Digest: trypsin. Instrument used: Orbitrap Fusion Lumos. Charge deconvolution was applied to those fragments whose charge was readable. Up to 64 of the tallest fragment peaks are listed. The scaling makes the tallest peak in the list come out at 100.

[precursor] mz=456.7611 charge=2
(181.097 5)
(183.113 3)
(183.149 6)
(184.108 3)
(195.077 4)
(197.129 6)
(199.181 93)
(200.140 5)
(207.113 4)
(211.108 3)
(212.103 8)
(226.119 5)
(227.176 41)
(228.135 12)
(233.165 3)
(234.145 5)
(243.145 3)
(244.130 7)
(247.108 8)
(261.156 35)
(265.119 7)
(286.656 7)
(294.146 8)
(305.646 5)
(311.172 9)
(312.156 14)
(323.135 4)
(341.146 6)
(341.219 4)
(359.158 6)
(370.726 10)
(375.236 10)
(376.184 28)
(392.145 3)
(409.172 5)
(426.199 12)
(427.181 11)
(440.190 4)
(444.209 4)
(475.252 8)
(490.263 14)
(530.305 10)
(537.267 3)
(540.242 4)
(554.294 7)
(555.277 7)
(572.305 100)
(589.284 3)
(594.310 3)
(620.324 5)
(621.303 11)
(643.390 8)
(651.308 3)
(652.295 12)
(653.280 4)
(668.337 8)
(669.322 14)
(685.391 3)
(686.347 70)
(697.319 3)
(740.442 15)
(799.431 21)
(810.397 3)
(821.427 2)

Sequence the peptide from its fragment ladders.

Precursor (2+) at m/z 456.7611: neutral mass 911.508 Da.

y series, read from the C-terminus, beginning at water plus a proton (19.018):
y2 261.156: +242.138 = a gap that may be E + L/I, or K + N (this step gives no order)
y3 376.184: +115.028 = D
y4 475.252: +99.068 = V
y5 572.305: +97.053 = P
y6 686.347: +114.042 = N
y7 799.431: +113.084 = L/I
Beyond the last y ion, up to the whole peptide (MH+): 113.08 = L/I

The b series goes from the N-terminus, and its starting value is a proton (1.007):
b2 227.176: +226.169 = a mass that would fit L/I + L/I
b3 341.219: +114.043 = N

Result: LLNPVD<242.138>, incomplete where a mass is shown. Read L as L or I.

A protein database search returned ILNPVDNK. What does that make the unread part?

242.138 = NK (calculated 242.138)
Whole peptide: calculated 911.508 Da, measured 911.508.

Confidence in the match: 99%
Peak labels: y5+ (572.305), a2+ (199.181), y6+ (686.347), b2+ (227.176), y2+ (261.156), y3+ (376.184), y7+ (799.431), y6-NH3+ (669.322), int. PVD (312.156), int. NPVD (426.199), int. LN (228.135), int. NPV (311.172), int. NP (212.103), y4+ (475.252), y6-H2O+ (668.337), y5++ (286.656), y5-H2O+ (554.294), y5-NH3+ (555.277), y2-NH3+ (244.130), int. PV (197.129), y3-NH3+ (359.158), int. LN-CO (200.140), b3+ (341.219), int. NP-CO (184.108), y2-H2O+ (243.145)